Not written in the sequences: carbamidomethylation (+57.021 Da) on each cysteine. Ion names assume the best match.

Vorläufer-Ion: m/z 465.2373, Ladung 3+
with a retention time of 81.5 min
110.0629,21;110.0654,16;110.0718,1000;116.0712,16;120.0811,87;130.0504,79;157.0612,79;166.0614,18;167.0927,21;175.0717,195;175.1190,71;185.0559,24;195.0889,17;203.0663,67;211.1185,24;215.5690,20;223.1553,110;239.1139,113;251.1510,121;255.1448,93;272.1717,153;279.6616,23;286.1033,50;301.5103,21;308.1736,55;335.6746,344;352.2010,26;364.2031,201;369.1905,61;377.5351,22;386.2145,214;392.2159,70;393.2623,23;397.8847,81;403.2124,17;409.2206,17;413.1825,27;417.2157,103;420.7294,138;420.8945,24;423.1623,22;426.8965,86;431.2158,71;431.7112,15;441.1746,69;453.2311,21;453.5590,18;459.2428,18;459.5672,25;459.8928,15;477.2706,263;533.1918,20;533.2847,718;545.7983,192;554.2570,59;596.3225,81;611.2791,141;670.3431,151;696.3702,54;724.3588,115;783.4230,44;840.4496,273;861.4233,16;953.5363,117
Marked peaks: 175.1190 y1, 272.1717 y2, 386.2145 y3, 533.2847 y4, 670.3431 y5, 335.6746 y5++, 783.4230 y6, 392.2159 y6++, 840.4496 y7, 420.7294 y7++, 953.5363 y8, 477.2706 y8++, 545.7983 y9++, 364.2031 y9+++, 596.3225 y10++, 397.8847 y10+++, 426.8965 y11+++, 203.0663 b2, 441.1746 b4, 554.2570 b5, 611.2791 b6, 724.3588 b7, 861.4233 b8, 431.2158 b8++, 255.1448 y2-NH3, 369.1905 y3-NH3, 185.0559 b2-H2O, 286.1033 b3-H2O, 423.1623 b4-H2O, 175.0717 a2, 696.3702 a7, 459.5672 parent-NH3+++, 211.1185 int(TH-CO), 223.1553 int(HL-CO), 239.1139 int(TH), 251.1510 int(HL), 308.1736 int(HLG), 352.2010 int(THL), 409.2206 int(THLG), 110.0718 imm H, 120.0811 imm F
Assignment: DSTHLGLHFNPR
Confidence in the match: 99%
Lower-ranked matches: n/a
PTMs: none | Formula: C61H92N20O18 | Mass error: +0.2 ppm | Backbone bonds with an ion: 11 of 11 | Neutral mass: 1392.690 Da | Stretches of unproven order: none

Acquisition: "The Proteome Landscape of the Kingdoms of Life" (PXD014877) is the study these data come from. Sample conditions: organism: Gallus gallus; fraction: high-pH fraction 7. The digest was prepared with trypsin. The instrument in this experiment was Q Exactive; ions were fragmented by HCD.